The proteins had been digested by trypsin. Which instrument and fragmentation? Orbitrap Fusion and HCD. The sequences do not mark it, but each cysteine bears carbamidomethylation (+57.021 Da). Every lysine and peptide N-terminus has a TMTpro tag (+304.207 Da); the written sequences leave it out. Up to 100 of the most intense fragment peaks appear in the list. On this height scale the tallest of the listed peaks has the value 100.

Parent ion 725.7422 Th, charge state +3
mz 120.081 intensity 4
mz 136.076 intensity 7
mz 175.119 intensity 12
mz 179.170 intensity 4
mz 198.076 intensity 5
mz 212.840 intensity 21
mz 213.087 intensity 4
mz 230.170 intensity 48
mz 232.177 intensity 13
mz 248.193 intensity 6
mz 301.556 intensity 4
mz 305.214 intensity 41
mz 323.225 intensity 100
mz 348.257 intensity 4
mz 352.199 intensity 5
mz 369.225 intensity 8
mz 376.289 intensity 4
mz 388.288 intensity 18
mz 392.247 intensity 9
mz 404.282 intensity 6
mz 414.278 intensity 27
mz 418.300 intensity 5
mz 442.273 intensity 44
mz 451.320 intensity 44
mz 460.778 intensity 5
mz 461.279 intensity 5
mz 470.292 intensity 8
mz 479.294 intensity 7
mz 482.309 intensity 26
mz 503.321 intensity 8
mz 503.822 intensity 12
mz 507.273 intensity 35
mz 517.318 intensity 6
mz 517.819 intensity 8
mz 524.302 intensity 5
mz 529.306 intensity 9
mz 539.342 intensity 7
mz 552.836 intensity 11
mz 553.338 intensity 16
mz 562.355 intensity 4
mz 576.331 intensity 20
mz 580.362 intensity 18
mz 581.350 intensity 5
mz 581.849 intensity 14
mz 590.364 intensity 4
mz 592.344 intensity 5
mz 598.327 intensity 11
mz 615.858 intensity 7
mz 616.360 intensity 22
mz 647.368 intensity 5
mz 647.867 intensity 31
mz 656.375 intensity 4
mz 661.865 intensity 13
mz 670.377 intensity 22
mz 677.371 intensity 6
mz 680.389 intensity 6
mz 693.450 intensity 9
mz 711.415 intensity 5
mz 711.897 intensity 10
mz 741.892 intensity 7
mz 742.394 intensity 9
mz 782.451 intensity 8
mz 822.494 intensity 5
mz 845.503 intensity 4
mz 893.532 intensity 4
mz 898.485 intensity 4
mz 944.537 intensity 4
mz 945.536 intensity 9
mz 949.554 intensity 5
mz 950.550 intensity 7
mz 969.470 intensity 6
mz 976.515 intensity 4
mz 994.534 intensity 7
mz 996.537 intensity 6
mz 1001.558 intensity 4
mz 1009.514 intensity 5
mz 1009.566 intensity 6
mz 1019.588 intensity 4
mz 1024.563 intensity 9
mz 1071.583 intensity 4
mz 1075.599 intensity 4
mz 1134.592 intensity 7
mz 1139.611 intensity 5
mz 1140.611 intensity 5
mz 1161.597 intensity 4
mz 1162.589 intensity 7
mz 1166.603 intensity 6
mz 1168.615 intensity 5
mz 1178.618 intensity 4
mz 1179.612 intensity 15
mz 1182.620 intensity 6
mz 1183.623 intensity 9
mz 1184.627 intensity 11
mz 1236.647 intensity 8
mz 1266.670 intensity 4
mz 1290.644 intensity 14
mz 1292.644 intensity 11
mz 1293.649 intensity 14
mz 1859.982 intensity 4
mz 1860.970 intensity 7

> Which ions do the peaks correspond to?
451.320 is y1 +K, 580.362 is y2 +E, 693.450 is y3 +I, 822.494 is y4 +E, 893.532 is y5 +A, 1024.563 is y6 +M, 1236.647 is y8 +PD, 392.247 is b1 +S, 507.273 is b2 +D, 470.292 is b3++ +K, 576.331 is b5++ +PD, 677.371 is b7++ +MA, 741.892 is b8++ +E, 562.355 is y2-H2O, 305.214 is intact tag, 742.394 is b8++ 13C

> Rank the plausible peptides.
SDKPDMAEIEK
Posterior probability: 99%

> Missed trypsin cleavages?
Missed cleavages: none.

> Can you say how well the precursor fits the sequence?
Calc. m/z 725.7431, error -1.2 ppm.

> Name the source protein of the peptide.
Thymosin beta-4 (Tmsb4x, P62329), residues 2 to 12.